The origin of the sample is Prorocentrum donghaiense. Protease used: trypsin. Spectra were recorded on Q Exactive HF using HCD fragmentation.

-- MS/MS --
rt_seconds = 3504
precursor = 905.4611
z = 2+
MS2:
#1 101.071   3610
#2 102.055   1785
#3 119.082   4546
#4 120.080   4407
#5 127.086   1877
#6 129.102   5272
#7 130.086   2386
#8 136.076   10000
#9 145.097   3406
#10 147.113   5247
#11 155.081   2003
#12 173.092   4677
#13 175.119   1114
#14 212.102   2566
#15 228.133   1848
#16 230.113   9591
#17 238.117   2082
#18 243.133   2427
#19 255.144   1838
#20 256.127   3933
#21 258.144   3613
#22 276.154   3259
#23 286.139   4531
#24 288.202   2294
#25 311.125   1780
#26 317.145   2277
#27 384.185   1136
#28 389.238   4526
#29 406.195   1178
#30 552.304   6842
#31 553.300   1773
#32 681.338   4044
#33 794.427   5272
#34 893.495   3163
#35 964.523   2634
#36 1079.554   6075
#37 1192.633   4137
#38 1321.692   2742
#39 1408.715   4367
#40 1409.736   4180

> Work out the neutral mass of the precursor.
Evaluating 2 × (m/z − 1.00728) gives 1808.908 Da.

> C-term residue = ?
K, that is, lysine.

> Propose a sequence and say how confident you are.
* ATTQSELDAVLEYLEK 99%

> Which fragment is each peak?
imm Q 101.07, imm E 102.06, y1-18 129.10, y1-17 130.09, imm Y 136.08, a2 145.10, y1 147.11, b2-18 155.08, b2 173.09, internal-TQ-18 212.10, internal-TQ 230.11, internal-EL 243.13, b3-18 256.13, y2-18 258.14, y2 276.15, internal-DAV 286.14, internal-TQS 317.15, b4-18 384.19, y3 389.24, internal-LEY 406.20, y4 552.30, y5 681.34, y6 794.43, y7 893.50, y8 964.52, y9 1079.55, y10 1192.63, y11 1321.69, y12 1408.72

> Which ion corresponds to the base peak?
Assignment for m/z 136.076: imm Y, i.e. the immonium ion of tyrosine.

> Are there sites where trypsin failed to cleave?
No missed sites.